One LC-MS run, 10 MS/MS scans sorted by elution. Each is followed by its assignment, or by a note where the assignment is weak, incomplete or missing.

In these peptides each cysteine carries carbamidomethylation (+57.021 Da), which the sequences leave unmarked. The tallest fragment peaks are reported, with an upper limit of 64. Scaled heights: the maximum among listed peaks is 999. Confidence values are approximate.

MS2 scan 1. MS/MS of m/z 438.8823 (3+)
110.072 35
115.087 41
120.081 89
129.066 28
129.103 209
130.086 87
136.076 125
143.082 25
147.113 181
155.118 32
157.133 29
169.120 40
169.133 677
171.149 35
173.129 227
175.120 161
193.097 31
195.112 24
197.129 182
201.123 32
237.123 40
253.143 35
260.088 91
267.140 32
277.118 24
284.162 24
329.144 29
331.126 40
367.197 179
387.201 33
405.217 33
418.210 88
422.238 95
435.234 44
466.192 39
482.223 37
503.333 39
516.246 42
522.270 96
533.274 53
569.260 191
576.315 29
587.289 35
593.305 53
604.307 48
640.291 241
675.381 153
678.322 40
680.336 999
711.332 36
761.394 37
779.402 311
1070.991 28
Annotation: y1 147.113, y3 367.197, y4 482.223, y5 569.260, y6 640.291, y7 711.332, b3 405.217, b4 533.274, b4^2 267.140, b5 604.307, y1-18 129.103, y1-17 130.086, b3-18 387.201, b4-17 516.246, b5-17 587.289, a5 576.315, int SDG 260.088, int EQA 329.144, int ASDG 331.126, immonium F 120.081, immonium Y 136.076
Proposed peptide: KFEQAAASDGYK, confident, 99%
Share of listed intensity explained: 33%
Protein: Methyltransferase type 11 domain-containing protein (LOC101245514, A0A3Q7FCQ2)
Order not shown by the fragments: K1-E3, G10-Y11

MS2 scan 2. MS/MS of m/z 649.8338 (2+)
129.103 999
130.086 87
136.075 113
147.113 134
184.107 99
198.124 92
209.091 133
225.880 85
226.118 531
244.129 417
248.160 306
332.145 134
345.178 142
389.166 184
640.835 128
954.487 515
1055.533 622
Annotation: y1 147.113, y2 248.160, y9 954.487, y10 1055.533, b2 244.129, b3 345.178, y1-18 129.103, y1-17 130.086, b2-18 226.118, immonium Y 136.075
Proposed peptide: DKTGSSQYAITK, fairly confident, 90%
Share of listed intensity explained: 82%
Order not shown by the fragments: D1-K2, G4-I10

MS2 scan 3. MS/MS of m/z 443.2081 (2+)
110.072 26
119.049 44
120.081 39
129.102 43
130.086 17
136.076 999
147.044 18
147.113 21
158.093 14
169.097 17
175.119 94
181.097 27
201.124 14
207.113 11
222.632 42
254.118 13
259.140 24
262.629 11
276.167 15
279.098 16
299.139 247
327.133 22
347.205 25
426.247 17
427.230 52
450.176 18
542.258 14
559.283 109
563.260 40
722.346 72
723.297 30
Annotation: y1 175.119, y2 276.167, y3 347.205, y4^2 222.632, y5 559.283, y6 722.346, b2 327.133, y1-17 158.093, y2-17 259.140, y4-18 426.247, y4-17 427.230, y5-17 542.258, a2 299.139, int PA 169.097, int YD 279.098, immonium Y 136.076
Proposed peptide: YYDPATR, confident, 99%
Share of listed intensity explained: 83%
Order not shown by the fragments: none

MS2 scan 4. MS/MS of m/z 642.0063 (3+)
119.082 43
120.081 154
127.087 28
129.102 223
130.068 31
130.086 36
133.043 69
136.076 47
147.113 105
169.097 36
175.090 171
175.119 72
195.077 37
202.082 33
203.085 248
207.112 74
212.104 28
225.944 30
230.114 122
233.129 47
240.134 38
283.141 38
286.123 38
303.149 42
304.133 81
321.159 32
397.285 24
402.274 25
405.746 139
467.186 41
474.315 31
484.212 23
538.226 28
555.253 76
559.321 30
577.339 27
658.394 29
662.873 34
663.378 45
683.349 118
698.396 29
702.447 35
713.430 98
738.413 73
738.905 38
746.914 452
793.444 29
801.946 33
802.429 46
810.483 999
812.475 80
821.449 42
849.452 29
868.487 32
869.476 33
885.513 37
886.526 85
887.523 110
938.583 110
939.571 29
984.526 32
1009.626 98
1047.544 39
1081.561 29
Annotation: y1 175.119, y6 713.430, y7 810.483, y7^2 405.746, y8 938.583, y9 1009.626, y12^2 662.873, y13^2 698.396, y14^2 746.914, b2 203.085, b3 304.133, y14-17^2 738.413, y15-18^2 801.946, y15-17^2 802.429, b3-18 286.123, a2 175.090, int PA 169.097, int SN 202.082, int TQ-18 212.104, int TQ 230.114, int PASNNA 555.253, y12^2 M+1 663.378
Proposed peptide: MATQPASNNAKPPTVQIR, confident, 99%
Share of listed intensity explained: 59%
Protein: Small GTP-binding protein (LeRab1C, Q41340)
Order not shown by the fragments: M1-A2, S7-N9, P13-I17

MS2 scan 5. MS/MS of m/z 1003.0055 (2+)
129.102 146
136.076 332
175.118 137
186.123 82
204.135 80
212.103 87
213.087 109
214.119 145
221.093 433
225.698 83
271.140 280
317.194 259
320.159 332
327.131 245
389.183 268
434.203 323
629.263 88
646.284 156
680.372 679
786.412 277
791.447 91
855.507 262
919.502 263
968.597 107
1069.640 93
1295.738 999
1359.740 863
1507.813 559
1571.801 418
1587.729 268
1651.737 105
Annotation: y1 175.118, y3 317.194, y7 791.447, y8 919.502, y12 1359.740, y12^2 680.372, y14 1571.801, y14^2 786.412, b2 221.093, b3 320.159, b4 434.203, b6 646.284, y8-64 855.507, y9-64 968.597, y10-64 1069.640, y12-64 1295.738, y14-64 1507.813, b6-17 629.263, int VN-28 186.123, int NP 212.103, int PD 213.087, int VN 214.119, int GVN 271.140, int NPD 327.131, immonium Y 136.076
Proposed peptide: YGVNPDPETLQM[Oxidation]ITLAAR, fairly confident, 90%
Share of listed intensity explained: 89%
Protein: UspA domain-containing protein (LOC101261951, A0A3Q7EF29)
Order not shown by the fragments: Y1-G2, P5-D6, P7-L10, M12-L15

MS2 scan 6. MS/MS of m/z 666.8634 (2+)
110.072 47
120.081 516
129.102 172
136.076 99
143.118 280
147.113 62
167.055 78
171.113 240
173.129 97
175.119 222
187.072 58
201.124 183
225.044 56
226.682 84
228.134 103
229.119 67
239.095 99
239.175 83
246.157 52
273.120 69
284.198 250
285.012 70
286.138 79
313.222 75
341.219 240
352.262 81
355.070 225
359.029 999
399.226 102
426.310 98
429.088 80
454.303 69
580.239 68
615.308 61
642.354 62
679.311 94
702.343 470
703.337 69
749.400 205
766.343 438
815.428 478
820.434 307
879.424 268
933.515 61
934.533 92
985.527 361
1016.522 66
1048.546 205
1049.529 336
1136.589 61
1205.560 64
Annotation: y1 175.119, y4 580.239, y5 679.311, y6 766.343, y7 879.424, y9 1049.529, b2 171.113, b3 284.198, b4 341.219, b5 454.303, y5-64 615.308, y6-64 702.343, y7-64 815.428, y9-64 985.527, a2 143.118, a4 313.222, a5 426.310
Proposed peptide: GLLGLLSVEEM[Oxidation]R, confident, 99%
Share of listed intensity explained: 46%
Protein: Mitochondrial proton/calcium exchanger protein (LOC101252646, A0A3Q7IQT3)
Order not shown by the fragments: G1-L2, E9-M11

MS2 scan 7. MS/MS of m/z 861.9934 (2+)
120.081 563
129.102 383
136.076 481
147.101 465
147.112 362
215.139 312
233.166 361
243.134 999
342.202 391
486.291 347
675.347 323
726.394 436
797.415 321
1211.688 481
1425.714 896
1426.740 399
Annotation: y1 147.112, y4 486.291, y11 1211.688, b2 243.134, b3 342.202, y1-18 129.102, a2 215.139, immonium F 120.081
Proposed peptide: ELVAVGLATHFVPLEK, fairly confident, 90%
Share of listed intensity explained: 51%
Protein: 3-hydroxyisobutyryl-CoA hydrolase (LOC101263879, A0A3Q7J3Z0)
Order not shown by the fragments: E1-L2, A4-V5, G6-V12, P13-E15

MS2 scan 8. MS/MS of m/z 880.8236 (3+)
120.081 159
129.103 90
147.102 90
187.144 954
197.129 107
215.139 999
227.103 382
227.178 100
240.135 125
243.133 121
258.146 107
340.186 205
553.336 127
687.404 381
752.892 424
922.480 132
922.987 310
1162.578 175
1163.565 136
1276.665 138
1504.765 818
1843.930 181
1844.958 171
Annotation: y6 687.404, y14 1504.765, y14^2 752.892, y17 1843.930, y17^2 922.480, b2 215.139, y1-18 129.103, b2-18 197.129, b6-18 553.336, a2 187.144, int PE 227.103, int IL 227.178, int VGT-18 240.135, int EI 243.133, int VGT 258.146, int LPE 340.186, immonium F 120.081
Proposed peptide: TLVGTVILPEIPFSGNSVEPSLKDK, tentative, 60%

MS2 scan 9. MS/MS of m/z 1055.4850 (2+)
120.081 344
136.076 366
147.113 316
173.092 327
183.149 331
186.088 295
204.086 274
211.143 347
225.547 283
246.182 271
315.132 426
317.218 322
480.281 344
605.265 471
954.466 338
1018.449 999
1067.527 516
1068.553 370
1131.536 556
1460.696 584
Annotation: y1 147.113, y2 246.182, y3 317.218, y4 480.281, y8 1018.449, y9 1131.536, y12 1460.696, b2 173.092, int GQ 186.088, int GQE 315.132, immonium F 120.081, immonium Y 136.076
Proposed peptide: ATGQEYSELLDEFM[Oxidation]YAVK, fairly confident, 90%
Share of listed intensity explained: 64%
Order not shown by the fragments: A1-T2, G3-Y6, S7-L9, D11-M14

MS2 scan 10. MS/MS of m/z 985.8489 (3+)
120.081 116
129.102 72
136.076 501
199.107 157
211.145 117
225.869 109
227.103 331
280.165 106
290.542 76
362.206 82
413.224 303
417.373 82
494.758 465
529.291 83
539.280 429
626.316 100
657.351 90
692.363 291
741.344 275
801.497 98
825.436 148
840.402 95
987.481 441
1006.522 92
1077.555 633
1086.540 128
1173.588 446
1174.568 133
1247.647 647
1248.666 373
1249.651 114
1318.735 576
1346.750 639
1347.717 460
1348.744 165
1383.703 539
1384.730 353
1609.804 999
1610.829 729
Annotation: y4 362.206, y6 626.316, y7 741.344, y8 840.402, y9 987.481, y10 1086.540, y11 1173.588, y13 1383.703, y13^2 692.363, y15 1609.804, b4 529.291, b5 657.351, b8 1006.522, b9 1077.555, b9^2 539.280, b11 1247.647, b12 1346.750, y1-18 129.102, b7-18 825.436, b7-18^2 413.224, b8-18^2 494.758, a12 1318.735, int PE-28 199.107, int PL 211.145, int PE 227.103, immonium F 120.081, immonium Y 136.076
Proposed peptide: RCIVQVSYAIGVPEPLSVFVDTYGTGK, confident, 99%
Share of listed intensity explained: 76%
Order not shown by the fragments: R1-V4, V6-Y8, I10-G11, P13-E14, P15-L16, T22-Y23, G24-K27

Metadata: Source species: Solanum lycopersicum. Recorded for this sample: strain: Micro-Tom; material: stamens from 10 mm floral buds. Digestion protease: trypsin. For these measurements the instrument was Q Exactive.